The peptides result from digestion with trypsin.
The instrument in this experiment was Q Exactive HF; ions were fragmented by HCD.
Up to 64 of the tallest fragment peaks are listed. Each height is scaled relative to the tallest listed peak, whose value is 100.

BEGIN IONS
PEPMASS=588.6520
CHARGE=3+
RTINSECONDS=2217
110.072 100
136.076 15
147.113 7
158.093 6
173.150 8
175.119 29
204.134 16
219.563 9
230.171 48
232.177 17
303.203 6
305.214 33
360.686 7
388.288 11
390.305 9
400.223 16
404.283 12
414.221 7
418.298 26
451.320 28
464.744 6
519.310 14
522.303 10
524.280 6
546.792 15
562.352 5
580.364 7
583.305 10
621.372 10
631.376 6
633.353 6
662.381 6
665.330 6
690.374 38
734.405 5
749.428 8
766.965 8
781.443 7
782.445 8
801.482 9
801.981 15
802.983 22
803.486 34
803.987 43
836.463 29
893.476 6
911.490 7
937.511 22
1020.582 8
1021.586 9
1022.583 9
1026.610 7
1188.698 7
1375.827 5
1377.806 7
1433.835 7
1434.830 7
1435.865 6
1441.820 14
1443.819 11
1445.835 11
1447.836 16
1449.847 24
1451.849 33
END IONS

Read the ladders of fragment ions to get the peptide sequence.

The precursor has m/z 588.6520 and charge 3+, which gives a neutral mass of 1762.934 Da.

y ladder (C-terminus first), start = water + proton (19.018):
y1 175.119: +156.101 = R
y? 522.303: +347.184 = an unread stretch
y? 621.372: +99.069 = V
y? 749.428: +128.056 = Q
y? 836.463: +87.035 = S
y? 937.511: +101.048 = T
The gap from the last y ion to the whole peptide (MH+) is 826.43, which corresponds to an unread stretch

b series, N-terminal residue first, counted from a proton (1.007):
b1 404.283: +403.276 = V with the terminal +304.21
b2 519.310: +115.027 = a mass that would fit D
b? 633.353: +114.043 = a mass that would fit N, or G + G
b? 690.374: +57.021 = G

From b 690.374, y 937.511 and the neutral mass: 137.06 = H

Result: [TMTpro]-V[115.027][114.043]GHTSQV[347.184]R, incomplete where a mass is shown.

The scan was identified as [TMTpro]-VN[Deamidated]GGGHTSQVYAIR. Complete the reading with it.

- N[Deamidated]: calculated 115.027, observed 115.027
- GG: calculated 114.043, observed 114.043
- YAI: calculated 347.185, observed 347.184
Its calculated mass is 1762.929 Da, and the precursor gives 1762.934.

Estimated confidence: 0.99
What each peak is: 110.072 Imm-H; 136.076 Imm-Y; 158.093 y1-NH3; 175.119 y1; 305.214 intact tag; 404.283 b1; 414.221 b6^2; 464.744 b7^2; 519.310 b2; 522.303 y4; 621.372 y5; 633.353 b4; 662.381 a5; 690.374 b5; 749.428 y6; 836.463 y7; 937.511 y8